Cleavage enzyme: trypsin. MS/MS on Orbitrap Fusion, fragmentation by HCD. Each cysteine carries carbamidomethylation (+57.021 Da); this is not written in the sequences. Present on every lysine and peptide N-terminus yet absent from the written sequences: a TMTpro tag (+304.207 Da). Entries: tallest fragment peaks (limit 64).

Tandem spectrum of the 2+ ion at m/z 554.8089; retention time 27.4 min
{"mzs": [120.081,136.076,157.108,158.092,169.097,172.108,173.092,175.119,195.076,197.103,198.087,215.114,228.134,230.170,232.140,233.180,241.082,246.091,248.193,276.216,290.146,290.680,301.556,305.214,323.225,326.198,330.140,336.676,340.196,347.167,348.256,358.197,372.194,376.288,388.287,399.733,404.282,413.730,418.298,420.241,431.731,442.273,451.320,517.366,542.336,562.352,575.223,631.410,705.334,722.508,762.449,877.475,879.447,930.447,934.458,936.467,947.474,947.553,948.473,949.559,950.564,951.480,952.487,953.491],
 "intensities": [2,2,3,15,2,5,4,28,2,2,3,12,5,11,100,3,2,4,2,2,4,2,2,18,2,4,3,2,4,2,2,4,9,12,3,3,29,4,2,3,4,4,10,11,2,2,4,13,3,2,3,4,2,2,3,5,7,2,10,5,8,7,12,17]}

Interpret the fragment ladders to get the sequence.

The precursor, m/z 554.8089 with charge state 2+, has neutral mass 1107.603 Da.

Here is the y series, read from the C-terminus and starting from water plus a proton (19.018):
y1 175.119: +156.101 = R
y2 232.140: +57.021 = G
y3 347.167: +115.027 = D
y? 705.334: +358.167 = unidentified residues
Interval from the last y ion to the full peptide (MH+): 403.28 = V with the terminal +304.21

b ions read from the N-terminal end; the starting point is a proton (1.007):
b1 404.282: +403.275 = V with the terminal +304.21
b2 517.366: +113.084 = L/I
b3 631.410: +114.044 = N
b4 762.449: +131.039 = M
b5 877.475: +115.026 = D
MH+ minus water minus the last b ion: 213.12 = tentatively G + R, or N + V, order unknown

Matched peptide: VINMDGR. Calculated mass: 1107.603 Da. The masses do not tell L from I, so that choice is not read from the ladders.

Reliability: 0.99
Marked peaks:
  157.108 y1-18
  158.092 y1-17
  175.119 y1
  215.114 y2-17
  228.134 int(IN)
  232.140 y2
  246.091 int(NM)
  305.214 whole tag
  330.140 y3-17
  347.167 y3
  376.288 a1
  404.282 b1
  517.366 b2
  575.223 y5-17
  631.410 b3
  705.334 y6
  762.449 b4
  877.475 b5